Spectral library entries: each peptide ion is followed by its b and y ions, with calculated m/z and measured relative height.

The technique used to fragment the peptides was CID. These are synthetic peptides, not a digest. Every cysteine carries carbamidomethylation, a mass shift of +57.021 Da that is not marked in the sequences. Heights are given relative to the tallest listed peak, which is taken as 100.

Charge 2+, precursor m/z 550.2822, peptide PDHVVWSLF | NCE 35
166.086 | 22 [y1]
213.087 | 1 [b2]
274.645 | 3 [b5 2+]
279.170 | 21 [y2]
350.146 | 7 [b3]
366.202 | 30 [y3]
367.685 | 12 [b6 2+]
411.201 | 8 [b7 2+]
449.214 | 31 [b4]
467.743 | 53 [b8 2+]
501.756 | 2 [y8 2+]
651.350 | 13 [y5]
734.362 | 100 [b6]
750.419 | 1 [y6]
821.394 | 23 [b7]
934.478 | 46 [b8]
1002.504 | 2 [y8]

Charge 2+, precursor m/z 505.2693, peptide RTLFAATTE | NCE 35
148.060 | 6 [y1]
249.108 | 57 [y2]
258.156 | 3 [b2]
259.658 | 3 [b4 2+]
330.695 | 6 [b6 2+]
350.156 | 43 [y3]
371.240 | 23 [b3]
381.219 | 6 [b7 2+]
421.193 | 25 [y4]
431.743 | 26 [b8 2+]
492.230 | 22 [y5]
518.309 | 23 [b4]
589.346 | 37 [b5]
639.298 | 11 [y6]
660.383 | 72 [b6]
752.383 | 5 [y7]
761.430 | 100 [b7]
853.430 | 2 [y8]
862.478 | 63 [b8]

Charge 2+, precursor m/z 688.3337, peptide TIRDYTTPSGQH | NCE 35
215.139 | 2 [b2]
284.135 | 2 [y2]
341.157 | 10 [y3]
371.240 | 8 [b3]
428.189 | 9 [y4]
445.704 | 6 [y8 2+]
486.267 | 26 [b4]
503.217 | 1 [y9 2+]
518.259 | 2 [b9 2+]
525.242 | 98 [y5]
546.770 | 5 [b10 2+]
581.268 | 18 [y10 2+]
610.799 | 3 [b11 2+]
626.289 | 24 [y6]
637.810 | 4 [y11 2+]
649.330 | 23 [b5]
727.337 | 8 [y7]
750.378 | 24 [b6]
851.426 | 96 [b7]
890.400 | 12 [y8]
948.479 | 2 [b8]
1005.427 | 8 [y9]
1035.510 | 11 [b9]
1092.532 | 15 [b10]
1161.528 | 3 [y10]
1220.591 | 100 [b11]

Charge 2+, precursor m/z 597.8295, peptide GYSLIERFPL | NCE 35
221.092 | 3 [b2]
229.155 | 43 [y2]
308.124 | 6 [b3]
331.187 | 2 [y5 2+]
376.223 | 19 [y3]
387.729 | 2 [y6 2+]
410.222 | 1 [b7 2+]
421.208 | 6 [b4]
444.271 | 2 [y7 2+]
483.756 | 10 [b8 2+]
487.787 | 15 [y8 2+]
532.324 | 53 [y4]
534.292 | 20 [b5]
569.319 | 9 [y9 2+]
661.367 | 50 [y5]
663.335 | 8 [b6]
774.451 | 39 [y6]
819.436 | 25 [b7]
887.535 | 8 [y7]
966.504 | 100 [b8]
974.567 | 9 [y8]

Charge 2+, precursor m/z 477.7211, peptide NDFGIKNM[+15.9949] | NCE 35
166.053 | 3 [y1]
230.077 | 38 [b2]
280.096 | 10 [y2]
363.186 | 11 [y6 2+]
377.146 | 76 [b3]
395.198 | 2 [b7 2+]
408.191 | 83 [y3]
420.700 | 9 [y7 2+]
434.167 | 22 [b4]
521.275 | 19 [y4]
547.251 | 49 [b5]
578.297 | 100 [y5]
675.346 | 5 [b6]
725.365 | 83 [y6]
789.389 | 6 [b7]
840.392 | 2 [y7]

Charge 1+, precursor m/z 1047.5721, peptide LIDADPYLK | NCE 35
423.260 | 2 [y3]
520.313 | 100 [y4]
528.266 | 4 [b5]
635.340 | 3 [y5]
706.377 | 18 [y6]
788.383 | 20 [b7]
821.404 | 8 [y7]
901.467 | 23 [b8]

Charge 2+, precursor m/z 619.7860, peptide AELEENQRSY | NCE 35
182.081 | 4 [y1]
201.087 | 14 [b2]
269.113 | 20 [y2]
314.171 | 15 [b3]
425.214 | 36 [y3]
443.214 | 17 [b4]
485.733 | 14 [b8 2+]
519.746 | 100 [y8 2+]
529.249 | 53 [b9 2+]
553.273 | 16 [y4]
572.256 | 13 [b5]
584.267 | 3 [y9 2+]
667.316 | 35 [y5]
686.299 | 7 [b6]
796.358 | 47 [y6]
814.358 | 12 [b7]
925.401 | 37 [y7]
970.459 | 34 [b8]
1038.485 | 23 [y8]
1057.491 | 13 [b9]

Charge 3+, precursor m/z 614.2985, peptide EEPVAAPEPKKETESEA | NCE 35
259.092 | 3 [b2]
509.756 | 14 [y9 2+]
526.251 | 3 [b5]
597.288 | 5 [b6]
622.804 | 27 [y11 2+]
658.322 | 100 [y12 2+]
694.341 | 68 [b7]
743.375 | 8 [y14 2+]
791.902 | 73 [y15 2+]
793.357 | 22 [y7]

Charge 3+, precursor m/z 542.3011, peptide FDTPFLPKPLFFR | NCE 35
235.132 | 4 [y3 2+]
263.103 | 15 [b2]
340.200 | 4 [y5 2+]
364.150 | 7 [b3]
452.774 | 10 [y7 2+]
461.203 | 1 [b4]
469.256 | 3 [y3]
473.755 | 3 [b8 2+]
509.316 | 6 [y8 2+]
522.282 | 6 [b9 2+]
582.340 | 1 [y4]
582.850 | 11 [y9 2+]
631.376 | 68 [y10 2+]
652.358 | 1 [b11 2+]
679.393 | 7 [y5]
681.900 | 100 [y11 2+]
739.414 | 24 [y12 2+]